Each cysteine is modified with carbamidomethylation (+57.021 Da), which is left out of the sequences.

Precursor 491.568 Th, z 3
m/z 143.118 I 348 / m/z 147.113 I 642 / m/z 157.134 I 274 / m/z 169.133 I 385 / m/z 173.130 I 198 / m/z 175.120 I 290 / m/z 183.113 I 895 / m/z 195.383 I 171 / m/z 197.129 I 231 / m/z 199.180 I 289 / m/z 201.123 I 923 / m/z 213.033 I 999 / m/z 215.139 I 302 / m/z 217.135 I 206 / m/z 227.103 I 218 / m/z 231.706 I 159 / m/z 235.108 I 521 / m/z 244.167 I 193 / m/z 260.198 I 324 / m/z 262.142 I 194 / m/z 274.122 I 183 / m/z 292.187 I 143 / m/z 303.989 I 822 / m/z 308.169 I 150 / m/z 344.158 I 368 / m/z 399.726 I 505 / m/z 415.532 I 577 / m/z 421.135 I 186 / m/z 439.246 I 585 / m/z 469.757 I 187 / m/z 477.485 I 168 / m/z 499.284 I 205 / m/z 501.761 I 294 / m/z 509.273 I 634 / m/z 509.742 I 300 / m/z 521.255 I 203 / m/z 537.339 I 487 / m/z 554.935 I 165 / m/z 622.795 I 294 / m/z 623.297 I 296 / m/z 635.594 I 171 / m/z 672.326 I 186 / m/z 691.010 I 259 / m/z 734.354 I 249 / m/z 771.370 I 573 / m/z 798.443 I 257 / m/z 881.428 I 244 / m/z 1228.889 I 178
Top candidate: EVPEHFSEEELK [0.99]
Mods: none | Calculated monoisotopic mass: 1471.6831 Da | Organism: Bos taurus
Interpreted peaks: 147.113 y1, 260.198 y2, 734.354 y6, 881.428 y7, 509.742 y8^2, 622.795 y10^2, 415.532 y10^3, 672.326 y11^2, 201.123 a2, 623.297 y10^2+i

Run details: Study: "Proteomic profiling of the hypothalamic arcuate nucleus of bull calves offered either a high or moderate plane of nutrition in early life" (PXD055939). The material is from Bos taurus. The study asks how a high versus moderate plane of nutrition from 2 to 12 weeks of age affects the proteome of the hypothalamic arcuate nucleus in dairy bull calves, in the context of earlier reproductive development. Arcuate nucleus tissue was collected at 12 weeks of age from calves in both diet groups and analysed by label-free proteomics, alongside miRNA and mRNA sequencing. The enzyme used for digestion was trypsin. Measured on Q Exactive HF (HCD).